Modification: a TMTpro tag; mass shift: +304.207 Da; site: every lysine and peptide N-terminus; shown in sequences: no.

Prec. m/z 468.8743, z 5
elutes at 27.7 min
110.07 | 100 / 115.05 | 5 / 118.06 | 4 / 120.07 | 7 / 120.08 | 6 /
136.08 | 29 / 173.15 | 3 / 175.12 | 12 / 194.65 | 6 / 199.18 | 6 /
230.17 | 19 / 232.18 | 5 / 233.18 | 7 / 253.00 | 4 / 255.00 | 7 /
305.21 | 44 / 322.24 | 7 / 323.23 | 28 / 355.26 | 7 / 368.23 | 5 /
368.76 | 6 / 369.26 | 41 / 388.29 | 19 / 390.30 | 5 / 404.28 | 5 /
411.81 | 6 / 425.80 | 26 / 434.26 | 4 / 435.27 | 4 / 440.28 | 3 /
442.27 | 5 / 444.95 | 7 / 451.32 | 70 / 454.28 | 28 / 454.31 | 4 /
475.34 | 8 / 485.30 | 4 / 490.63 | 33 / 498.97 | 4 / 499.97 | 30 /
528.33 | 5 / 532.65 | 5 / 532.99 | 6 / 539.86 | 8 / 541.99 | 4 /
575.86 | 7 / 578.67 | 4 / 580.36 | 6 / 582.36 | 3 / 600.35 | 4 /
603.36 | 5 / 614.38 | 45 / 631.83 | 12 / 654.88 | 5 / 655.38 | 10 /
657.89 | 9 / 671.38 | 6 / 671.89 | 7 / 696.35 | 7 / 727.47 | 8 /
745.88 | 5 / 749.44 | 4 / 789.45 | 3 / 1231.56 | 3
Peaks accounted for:
110.07 immonium H
305.21 intact tag
369.26 b_1++
425.80 b_2++
451.32 y_1
475.34 b_3++
498.97 b_7+++
539.86 b_4++
541.99 b_8+++
580.36 y_2
631.83 y_7++
696.35 y_8++
745.88 y_9++
First choice: KLVEMEREHEK
Confidence in the match: 0.99
Modified residues: only the fixed ones
Chemical formula: C84[13C]21H177N21[15N]6O29S
Calculated monoisotopic mass: 2339.3453 Da
Mass error: -4.3 ppm
Share of listed intensity explained: 42%
Organism: Homo sapiens
Order taken from the database: M5-R7

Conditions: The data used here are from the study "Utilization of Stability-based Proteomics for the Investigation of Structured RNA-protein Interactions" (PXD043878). Source species: Homo sapiens. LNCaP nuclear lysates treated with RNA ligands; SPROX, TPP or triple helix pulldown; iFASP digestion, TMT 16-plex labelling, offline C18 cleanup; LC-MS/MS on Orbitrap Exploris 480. Experimental condition: strain: LNCaP; material: nuclear lysate. The protein sample was treated with trypsin for digestion. Spectra were acquired by HCD fragmentation; the instrument was Orbitrap Exploris 480.